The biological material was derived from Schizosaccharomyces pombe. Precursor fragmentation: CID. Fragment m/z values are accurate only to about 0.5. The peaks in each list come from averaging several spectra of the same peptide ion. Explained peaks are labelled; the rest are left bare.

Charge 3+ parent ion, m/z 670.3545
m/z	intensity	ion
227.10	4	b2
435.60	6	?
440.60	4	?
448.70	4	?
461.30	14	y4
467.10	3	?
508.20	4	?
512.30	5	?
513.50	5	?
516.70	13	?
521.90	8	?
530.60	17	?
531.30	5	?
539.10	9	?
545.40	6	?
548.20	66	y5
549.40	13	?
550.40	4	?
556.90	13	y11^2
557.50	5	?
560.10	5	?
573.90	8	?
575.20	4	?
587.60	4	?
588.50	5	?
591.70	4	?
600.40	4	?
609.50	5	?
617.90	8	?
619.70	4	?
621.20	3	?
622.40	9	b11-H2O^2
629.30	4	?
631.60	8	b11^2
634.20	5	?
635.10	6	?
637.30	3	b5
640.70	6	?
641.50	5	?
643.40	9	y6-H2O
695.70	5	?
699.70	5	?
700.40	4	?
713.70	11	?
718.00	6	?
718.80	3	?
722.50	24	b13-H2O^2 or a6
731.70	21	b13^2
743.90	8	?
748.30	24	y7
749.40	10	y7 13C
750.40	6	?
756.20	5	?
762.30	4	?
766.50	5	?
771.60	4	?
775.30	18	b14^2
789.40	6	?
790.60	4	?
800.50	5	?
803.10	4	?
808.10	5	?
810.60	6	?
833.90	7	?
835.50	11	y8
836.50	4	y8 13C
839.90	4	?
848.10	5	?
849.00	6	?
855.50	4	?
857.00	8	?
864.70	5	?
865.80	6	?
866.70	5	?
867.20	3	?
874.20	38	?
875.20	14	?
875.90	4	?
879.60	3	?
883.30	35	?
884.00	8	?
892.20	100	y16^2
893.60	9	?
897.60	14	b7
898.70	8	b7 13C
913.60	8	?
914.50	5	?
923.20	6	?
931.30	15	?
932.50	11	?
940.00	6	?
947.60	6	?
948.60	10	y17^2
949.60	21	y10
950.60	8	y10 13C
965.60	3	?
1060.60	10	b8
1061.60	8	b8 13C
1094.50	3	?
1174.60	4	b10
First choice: LLSWHLFYGGSSLSTVNK, 99%
PTMs: none; Elemental formula: C94H141N23O26; Theoretical neutral mass: 2008.0418 Da; Cleavages seen: 9 of 17; Source protein: Peroxisomal biogenesis factor 11 (pex11, Q10333); Order not shown by the fragments: S3-H5, L6-F7, S12-L13, T15-K18